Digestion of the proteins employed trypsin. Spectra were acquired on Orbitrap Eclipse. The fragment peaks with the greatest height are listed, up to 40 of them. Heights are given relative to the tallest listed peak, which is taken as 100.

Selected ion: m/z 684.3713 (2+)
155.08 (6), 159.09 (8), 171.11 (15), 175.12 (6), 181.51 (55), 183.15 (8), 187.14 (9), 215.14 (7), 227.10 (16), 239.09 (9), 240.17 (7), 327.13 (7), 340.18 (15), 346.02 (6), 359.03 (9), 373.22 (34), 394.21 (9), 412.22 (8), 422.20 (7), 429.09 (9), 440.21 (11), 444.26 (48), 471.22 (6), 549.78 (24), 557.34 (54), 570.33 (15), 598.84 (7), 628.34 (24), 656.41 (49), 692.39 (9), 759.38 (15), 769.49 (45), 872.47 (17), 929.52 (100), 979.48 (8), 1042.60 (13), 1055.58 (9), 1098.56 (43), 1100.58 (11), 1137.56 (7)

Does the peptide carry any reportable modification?
No, none to report.

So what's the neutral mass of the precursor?
The value is 1366.728 Da, the product of (m/z − 1.00728) and 2.

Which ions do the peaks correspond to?
y1 175.12; y5 628.34; y6 759.38; y7 872.47; y9 1098.56; y9^2+ 549.78; b2 171.11

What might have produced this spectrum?
VAVPEIMPELNR [99%]